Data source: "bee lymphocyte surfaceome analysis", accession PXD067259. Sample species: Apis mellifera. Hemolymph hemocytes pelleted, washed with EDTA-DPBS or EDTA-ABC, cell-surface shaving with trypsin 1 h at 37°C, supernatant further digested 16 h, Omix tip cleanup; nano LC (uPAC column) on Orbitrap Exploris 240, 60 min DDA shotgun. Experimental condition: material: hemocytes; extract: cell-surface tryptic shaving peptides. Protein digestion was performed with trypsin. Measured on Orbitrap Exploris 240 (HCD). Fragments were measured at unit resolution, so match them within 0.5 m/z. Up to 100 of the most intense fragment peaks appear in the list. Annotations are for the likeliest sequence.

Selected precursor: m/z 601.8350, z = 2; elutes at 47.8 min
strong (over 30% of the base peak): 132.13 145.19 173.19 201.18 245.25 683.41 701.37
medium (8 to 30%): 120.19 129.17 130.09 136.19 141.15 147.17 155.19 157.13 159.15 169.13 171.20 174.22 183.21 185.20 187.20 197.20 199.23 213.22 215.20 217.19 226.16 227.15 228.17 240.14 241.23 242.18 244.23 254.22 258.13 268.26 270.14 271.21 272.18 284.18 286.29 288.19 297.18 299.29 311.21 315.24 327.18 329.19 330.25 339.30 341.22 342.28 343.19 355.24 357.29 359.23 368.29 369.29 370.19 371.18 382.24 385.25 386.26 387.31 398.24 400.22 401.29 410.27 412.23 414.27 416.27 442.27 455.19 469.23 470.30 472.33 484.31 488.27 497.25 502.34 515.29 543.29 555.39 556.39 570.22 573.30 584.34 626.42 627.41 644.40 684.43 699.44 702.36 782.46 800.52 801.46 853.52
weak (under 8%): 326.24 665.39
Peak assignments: y1 = 132.13; y2 = 245.25; b2 = 173.19; b3 = 286.29; b4 = 387.31; b6 = 573.30; b7 = 644.40; b9 = 800.52; b2-H2O = 155.19; b3-H2O = 268.26; b4-H2O = 369.29; b5-H2O = 484.31; b7-H2O = 626.42; b8-H2O = 683.41; b9-H2O = 782.46; b10-H2O = 853.52; a2 = 145.19; b5 or y5 = 502.34; b8 or y8 = 701.37; b7-H2O+i = 627.41; b8-H2O+i = 684.43; b9+i = 801.46
Putative IDs:
1. TALTDAAGVASLL	0.98
Modified residues: none; Molecular formula: C52H91N13O19; Share of listed intensity explained: 37%; Protein match: Heat shock protein 60A (409384, A0A7M7R753); Observed mass: 1201.655 Da; Specificity: one end was not made by the enzyme